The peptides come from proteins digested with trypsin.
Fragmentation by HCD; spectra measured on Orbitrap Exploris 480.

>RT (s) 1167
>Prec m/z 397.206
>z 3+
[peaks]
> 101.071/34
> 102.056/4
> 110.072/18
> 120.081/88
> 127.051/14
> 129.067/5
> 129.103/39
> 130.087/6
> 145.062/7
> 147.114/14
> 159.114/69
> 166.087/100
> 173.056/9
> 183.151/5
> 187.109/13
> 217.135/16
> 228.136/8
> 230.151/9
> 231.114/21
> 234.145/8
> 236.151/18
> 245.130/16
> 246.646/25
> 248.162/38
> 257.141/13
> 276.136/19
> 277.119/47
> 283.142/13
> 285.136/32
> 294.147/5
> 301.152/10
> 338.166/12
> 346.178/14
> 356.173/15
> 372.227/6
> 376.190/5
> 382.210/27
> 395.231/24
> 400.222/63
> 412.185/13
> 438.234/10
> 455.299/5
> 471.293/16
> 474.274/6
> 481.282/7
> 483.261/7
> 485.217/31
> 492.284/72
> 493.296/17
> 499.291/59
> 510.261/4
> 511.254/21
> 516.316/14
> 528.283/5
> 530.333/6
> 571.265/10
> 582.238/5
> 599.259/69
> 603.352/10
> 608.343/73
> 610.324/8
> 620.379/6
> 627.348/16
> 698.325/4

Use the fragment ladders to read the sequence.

For the precursor at m/z 397.206 in charge state 3+, the neutral mass is 1188.596 Da.

y ions in order from the C-terminus, measured from water plus a proton (19.018):
y1 147.114: +128.096 = K
y2 248.162: +101.048 = T
y3 395.231: +147.069 = F
y4 492.284: +97.053 = P
Last y -> MH+ (whole peptide): 697.32 = residues not identified by this step

b series, reading in from the N-terminus, initial value a proton (1.007):
b2 285.136: +284.129 = a gap that fits F + H (order open)
b3 356.173: +71.037 = A
b4 485.217: +129.044 = E
b5 599.259: +114.042 = N
b6 698.325: +99.066 = V

Reading, N- to C-terminus: <gap 284.129>AENVPFTK (unresolved stretches are given as masses).

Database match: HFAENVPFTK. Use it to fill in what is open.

284.129 Da is HF, whose residues add up to 284.127.
Calculated mass 1188.593 Da; observed 1188.596 Da.

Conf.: high, 99%
Matched peaks:
  147.114 y1
  248.162 y2
  395.231 y3
  492.284 y4
  246.646 y4^2
  285.136 b2
  356.173 b3
  485.217 b4
  599.259 b5
  698.325 b6
  129.103 y1-18
  130.087 y1-17
  230.151 y2-18
  474.274 y4-18
  338.166 b3-18
  582.238 b5-17
  257.141 a2
  571.265 a5
  346.178 int(PFT)
  102.056 immonium E
  110.072 immonium H
  120.081 immonium F